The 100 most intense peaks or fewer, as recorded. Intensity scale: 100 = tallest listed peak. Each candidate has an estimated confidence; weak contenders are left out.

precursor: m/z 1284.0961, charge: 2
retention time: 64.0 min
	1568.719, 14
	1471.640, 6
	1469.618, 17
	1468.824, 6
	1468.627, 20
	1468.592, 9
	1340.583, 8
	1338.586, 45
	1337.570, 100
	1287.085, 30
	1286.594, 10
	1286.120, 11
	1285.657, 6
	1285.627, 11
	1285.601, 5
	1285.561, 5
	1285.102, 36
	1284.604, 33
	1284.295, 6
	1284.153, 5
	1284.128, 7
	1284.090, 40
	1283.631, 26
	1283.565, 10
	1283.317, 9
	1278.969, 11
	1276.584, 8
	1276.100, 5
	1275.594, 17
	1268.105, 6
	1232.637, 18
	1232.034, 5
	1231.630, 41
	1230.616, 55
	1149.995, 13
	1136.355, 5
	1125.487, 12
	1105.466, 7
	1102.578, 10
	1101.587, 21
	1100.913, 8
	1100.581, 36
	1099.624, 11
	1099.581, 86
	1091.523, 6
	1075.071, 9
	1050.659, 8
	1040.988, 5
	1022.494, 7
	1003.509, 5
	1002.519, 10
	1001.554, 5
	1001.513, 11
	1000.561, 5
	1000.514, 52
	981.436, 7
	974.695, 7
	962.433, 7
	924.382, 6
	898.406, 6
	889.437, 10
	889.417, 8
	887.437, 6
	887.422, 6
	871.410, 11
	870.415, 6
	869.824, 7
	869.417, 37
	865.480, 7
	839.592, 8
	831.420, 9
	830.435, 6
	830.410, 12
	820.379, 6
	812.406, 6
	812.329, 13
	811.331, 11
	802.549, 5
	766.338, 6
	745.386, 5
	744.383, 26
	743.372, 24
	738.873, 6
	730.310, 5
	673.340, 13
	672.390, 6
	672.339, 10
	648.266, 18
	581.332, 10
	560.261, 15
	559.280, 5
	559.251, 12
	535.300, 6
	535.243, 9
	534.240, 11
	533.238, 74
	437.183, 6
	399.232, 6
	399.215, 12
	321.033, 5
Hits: {"(cam)-VLEC(cam)LASGIVMPDGSGIYDPC(cam)EK": "75%"}
Measured neutral mass: 2566.178 Da
Matched peaks: y4 = 533.24, y4+i = 534.24, b4 = 559.25, y5 = 648.27, b5 = 672.34, b6 = 743.37, y6 = 811.33, b7-H2O = 812.41, b7 = 830.41, b7+i = 831.42, b8-H2O = 869.42, b8-H2O+i = 870.42, b8 = 887.42, y8 = 981.44, b9 = 1000.51, b9+i = 1001.51, b9+2i = 1002.52, b10 = 1099.58, b10+i = 1100.58, b10+2i = 1101.59, y10 = 1125.49, b11 = 1230.62, b11+i = 1231.63, b11+2i = 1232.64, parent-NH3^2 = 1275.59, parent-NH3^2+i = 1276.10, parent^2 = 1284.09, y12 = 1337.57, y13 = 1468.59, b15-H2O = 1568.72

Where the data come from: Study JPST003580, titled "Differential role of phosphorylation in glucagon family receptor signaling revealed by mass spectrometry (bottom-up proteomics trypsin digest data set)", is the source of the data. The biological material was derived from Homo sapiens. The protein sample was treated with trypsin for digestion.